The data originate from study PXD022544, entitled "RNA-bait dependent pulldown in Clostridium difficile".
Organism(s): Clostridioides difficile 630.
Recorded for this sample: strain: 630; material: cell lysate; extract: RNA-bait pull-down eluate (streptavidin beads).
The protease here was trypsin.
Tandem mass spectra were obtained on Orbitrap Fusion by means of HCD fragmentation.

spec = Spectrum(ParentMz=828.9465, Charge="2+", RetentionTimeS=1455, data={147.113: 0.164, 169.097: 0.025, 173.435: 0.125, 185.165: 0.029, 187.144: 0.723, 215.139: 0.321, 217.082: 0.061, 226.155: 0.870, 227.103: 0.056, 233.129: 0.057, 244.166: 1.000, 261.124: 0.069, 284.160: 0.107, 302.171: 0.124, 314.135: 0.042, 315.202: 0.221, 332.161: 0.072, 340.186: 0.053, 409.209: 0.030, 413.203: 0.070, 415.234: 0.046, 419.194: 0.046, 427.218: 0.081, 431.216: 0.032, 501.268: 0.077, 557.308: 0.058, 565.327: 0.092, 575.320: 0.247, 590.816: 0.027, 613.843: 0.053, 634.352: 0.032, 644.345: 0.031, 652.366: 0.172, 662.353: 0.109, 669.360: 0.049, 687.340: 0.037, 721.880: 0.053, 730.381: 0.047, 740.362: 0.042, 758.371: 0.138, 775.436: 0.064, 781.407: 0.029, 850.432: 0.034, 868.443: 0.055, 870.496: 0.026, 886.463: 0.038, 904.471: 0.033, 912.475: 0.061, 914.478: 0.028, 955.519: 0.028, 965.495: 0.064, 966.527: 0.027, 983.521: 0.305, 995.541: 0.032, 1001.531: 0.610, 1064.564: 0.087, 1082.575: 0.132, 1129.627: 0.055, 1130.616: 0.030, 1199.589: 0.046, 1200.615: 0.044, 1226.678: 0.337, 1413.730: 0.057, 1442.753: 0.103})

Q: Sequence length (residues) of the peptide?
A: 15 residues long.

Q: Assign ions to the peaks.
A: 147.113 is y_1 +K, 244.166 is y_2 +P, 315.202 is y_3 +A, 575.320 is y_5 +PY, 662.353 is y_6 +S, 775.436 is y_7 +L, 904.471 is y_8 +E, 1001.531 is y_9 +P, 501.268 is y_9++, 1129.627 is y_10 +K, 1226.678 is y_11 +P, 613.843 is y_11++, 1442.753 is y_13 +SQ[Deamidated], 721.880 is y_13++, 215.139 is b_2 +TI, 302.171 is b_3 +S, 431.216 is b_4 +Q[Deamidated], 995.541 is b_9, 1082.575 is b_10 +S, 1413.730 is b_13 +PYA, 226.155 is y_2-H2O, 644.345 is y_6-H2O, 886.463 is y_8-H2O, 983.521 is y_9-H2O, 669.360 is y_12-H2O++, 284.160 is b_3-H2O, 413.203 is b_4-H2O, 1064.564 is b_10-H2O, 187.144 is a_2, 169.097 is int AP, 217.082 is int SQ[Deamidated], 227.103 is int Q[Deamidated]P, 233.129 is int PY-CO, 261.124 is int PY, 314.135 is int SQ[Deamidated]P, 332.161 is int PYA, 340.186 is int PEL, 419.194 is int SPYA, 427.218 is int ISQ[Deamidated]P, 652.366 is int PKPELS, 687.340 is int PELSPY

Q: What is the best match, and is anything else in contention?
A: TISQ[Deamidated]PKPELSPYAPK
Assignment confidence: 0.99
Other candidates: none

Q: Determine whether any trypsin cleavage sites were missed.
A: None were missed.

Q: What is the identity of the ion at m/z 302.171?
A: m/z 302.171 is due to b_3, that is, the first 3 residues (TIS), charge 1+.

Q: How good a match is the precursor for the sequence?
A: +0.8 ppm, based on a calculated m/z of 828.9458.

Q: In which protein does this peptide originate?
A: Polyribonucleotide nucleotidyltransferase (pnp, Q18BI4), residues 542 to 556.